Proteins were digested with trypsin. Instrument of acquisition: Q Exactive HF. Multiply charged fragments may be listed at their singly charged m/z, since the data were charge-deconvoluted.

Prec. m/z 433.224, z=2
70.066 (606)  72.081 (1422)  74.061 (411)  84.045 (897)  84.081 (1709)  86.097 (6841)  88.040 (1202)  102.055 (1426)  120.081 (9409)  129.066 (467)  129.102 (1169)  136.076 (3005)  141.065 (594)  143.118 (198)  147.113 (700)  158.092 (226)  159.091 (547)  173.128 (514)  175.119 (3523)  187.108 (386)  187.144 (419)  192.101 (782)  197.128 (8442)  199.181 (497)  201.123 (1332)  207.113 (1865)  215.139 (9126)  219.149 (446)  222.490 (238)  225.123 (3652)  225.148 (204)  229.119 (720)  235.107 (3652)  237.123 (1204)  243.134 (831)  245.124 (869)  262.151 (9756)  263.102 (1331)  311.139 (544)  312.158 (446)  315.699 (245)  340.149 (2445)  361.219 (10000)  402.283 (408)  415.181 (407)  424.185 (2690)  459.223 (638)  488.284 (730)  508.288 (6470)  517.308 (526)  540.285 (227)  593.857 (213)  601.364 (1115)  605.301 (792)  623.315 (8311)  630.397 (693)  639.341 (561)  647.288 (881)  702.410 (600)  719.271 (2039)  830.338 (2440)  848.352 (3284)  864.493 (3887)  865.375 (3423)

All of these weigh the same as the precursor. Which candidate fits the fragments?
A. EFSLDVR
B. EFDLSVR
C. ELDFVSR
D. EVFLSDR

Answer: C (ELDFVSR).

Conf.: firm, 99%
Peak assignments:
mz,ion
72.08,V immonium
84.05,E-H2O immonium
86.10,L/I immonium
88.04,D immonium
102.06,a1
120.08,F immonium
158.09,y1-NH3
175.12,y1
187.11,int. VS
201.12,int. LD-CO
215.14,a2
225.12,b2-H2O
229.12,int. LD
235.11,int. DF-CO
243.13,b2
245.12,y2-NH3
262.15,y2
263.10,int. DF
312.16,y5++
340.15,b3-H2O
361.22,y3
508.29,y4
605.30,y5-H2O
623.32,y5